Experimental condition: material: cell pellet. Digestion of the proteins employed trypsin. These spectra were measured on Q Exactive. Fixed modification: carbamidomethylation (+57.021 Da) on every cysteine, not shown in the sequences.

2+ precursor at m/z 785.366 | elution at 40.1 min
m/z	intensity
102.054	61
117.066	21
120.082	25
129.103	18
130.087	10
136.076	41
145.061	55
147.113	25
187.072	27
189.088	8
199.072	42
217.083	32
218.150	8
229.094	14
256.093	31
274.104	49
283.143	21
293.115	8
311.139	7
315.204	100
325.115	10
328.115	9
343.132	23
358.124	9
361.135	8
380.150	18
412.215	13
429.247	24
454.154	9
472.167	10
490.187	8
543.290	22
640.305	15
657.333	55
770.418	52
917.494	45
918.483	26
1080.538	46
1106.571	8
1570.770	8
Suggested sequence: SGESEYFINNNPAK [confident, 99%]
Modifications: none; Formula: C68H100N18O25; Matched intensity: 83%; Backbone bonds with an ion: 11 of 13; Observed mass: 1568.717 Da
Assigned peaks: [(147.113, "y1"), (218.150, "y2"), (315.204, "y3"), (429.247, "y4"), (543.290, "y5"), (657.333, "y6"), (770.418, "y7"), (917.494, "y8"), (145.061, "b2"), (274.104, "b3"), (361.135, "b4"), (129.103, "y1-H2O"), (130.087, "y1-NH3"), (412.215, "y4-NH3"), (640.305, "y6-NH3"), (256.093, "b3-H2O"), (472.167, "b5-H2O"), (117.066, "a2"), (187.072, "int. GE"), (189.088, "int. ES-CO"), (199.072, "int. ES-H2O"), (217.083, "int. ES"), (229.094, "int. NN"), (283.143, "int. NPA"), (293.115, "int. EY"), (311.139, "int. YF"), (102.054, "imm(E)"), (120.082, "imm(F)"), (136.076, "imm(Y)")]